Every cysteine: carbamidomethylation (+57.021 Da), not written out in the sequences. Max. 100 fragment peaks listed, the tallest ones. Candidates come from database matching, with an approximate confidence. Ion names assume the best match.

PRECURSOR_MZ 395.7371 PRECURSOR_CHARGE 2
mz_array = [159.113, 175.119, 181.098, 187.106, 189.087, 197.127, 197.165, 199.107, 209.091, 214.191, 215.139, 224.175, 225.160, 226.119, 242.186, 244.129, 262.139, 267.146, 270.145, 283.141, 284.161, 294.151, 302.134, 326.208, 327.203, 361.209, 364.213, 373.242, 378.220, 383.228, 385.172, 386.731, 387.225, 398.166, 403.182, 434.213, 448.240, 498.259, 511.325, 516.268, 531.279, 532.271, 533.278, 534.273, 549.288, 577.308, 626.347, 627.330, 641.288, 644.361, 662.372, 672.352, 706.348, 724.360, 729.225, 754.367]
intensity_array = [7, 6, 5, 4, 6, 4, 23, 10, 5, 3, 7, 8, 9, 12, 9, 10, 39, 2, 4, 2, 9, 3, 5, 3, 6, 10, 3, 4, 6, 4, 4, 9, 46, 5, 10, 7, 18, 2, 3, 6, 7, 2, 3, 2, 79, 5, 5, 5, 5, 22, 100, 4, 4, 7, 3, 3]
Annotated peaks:
mz,ion
262.139,y2
361.209,y3
448.240,y4
549.288,y5
662.372,y6
242.186,b2
644.361,b6
244.129,y2-H2O
531.279,y5-H2O
224.175,b2-H2O
225.160,b2-NH3
326.208,b3-NH3
511.325,b5-H2O
626.347,b6-H2O
627.330,b6-NH3
214.191,a2
386.731,precursor-H2O^2
387.225,precursor-NH3^2
159.113,internal-SV-CO
187.106,internal-SV
189.087,internal-TS
197.127,internal-LT-H2O
215.139,internal-LT
302.134,internal-SVD
403.182,internal-TSVD
Best match: KLTSVDK
Confidence in the match: very strong, 99%
Modifications: none | Elemental formula: C34H63N9O12 | Precursor error: +0.0 ppm | Explained intensity: 72% | Bond coverage: 6 of 6 | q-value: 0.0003 | Protein: 3-isopropylmalate dehydrogenase (leuB, O66607) | Residues: 186-192 | Measured neutral mass: 789.460 Da

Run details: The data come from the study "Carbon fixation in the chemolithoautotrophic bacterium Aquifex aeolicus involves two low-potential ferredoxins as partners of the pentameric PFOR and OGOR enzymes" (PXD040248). The specimen is from Aquifex aeolicus. Sample conditions: strain: VF5; material: cells; medium: SME mineral medium with H2/CO2 and thiosulfate; time: late exponential phase; extract: soluble fraction. The protease here was trypsin. Run on Q Exactive, fragmented with HCD.